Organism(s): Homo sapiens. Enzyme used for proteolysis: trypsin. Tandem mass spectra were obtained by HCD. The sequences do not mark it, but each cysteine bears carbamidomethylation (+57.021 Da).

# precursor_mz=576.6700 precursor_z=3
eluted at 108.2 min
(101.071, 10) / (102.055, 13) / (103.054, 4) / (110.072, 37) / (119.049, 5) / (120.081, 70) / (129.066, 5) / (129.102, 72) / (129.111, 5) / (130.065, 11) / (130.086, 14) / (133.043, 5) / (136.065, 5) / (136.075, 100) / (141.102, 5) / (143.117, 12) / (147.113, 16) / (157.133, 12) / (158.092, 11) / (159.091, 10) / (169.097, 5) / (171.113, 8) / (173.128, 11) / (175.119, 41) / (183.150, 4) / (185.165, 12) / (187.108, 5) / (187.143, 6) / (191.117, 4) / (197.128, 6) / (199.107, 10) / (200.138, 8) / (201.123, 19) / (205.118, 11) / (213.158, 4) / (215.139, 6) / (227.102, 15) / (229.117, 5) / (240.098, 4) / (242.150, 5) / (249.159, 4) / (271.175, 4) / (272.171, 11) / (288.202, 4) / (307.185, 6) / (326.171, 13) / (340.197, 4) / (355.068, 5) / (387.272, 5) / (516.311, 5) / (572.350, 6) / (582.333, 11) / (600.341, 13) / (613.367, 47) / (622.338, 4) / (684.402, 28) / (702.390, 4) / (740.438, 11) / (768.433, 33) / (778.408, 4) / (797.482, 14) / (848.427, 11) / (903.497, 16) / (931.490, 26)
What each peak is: 175.119 (y1+), 288.202 (y2+), 387.272 (y3+), 516.311 (y4+), 613.367 (y5+), 307.185 (y5++), 684.402 (y6+), 797.482 (y7+), 600.341 (b6+), 768.433 (b8+), 931.490 (b9+), 158.092 (y1-NH3+), 271.175 (y2-NH3+), 582.333 (b6-H2O+), 340.197 (b7-H2O++), 572.350 (a6+), 740.438 (a8+), 903.497 (a9+), 326.171 (internal-PEV), 102.055 (immonium E), 136.075 (immonium Y)
Proposed peptide: RSVVGTPAYLAPEVLR (fairly confident, 90%)
Modifications: none | Calculated mass: 1726.9730 Da | Precursor mass error: +8.8 ppm | Backbone bonds with an ion: 9 of 15 | Neutral mass: 1726.988 Da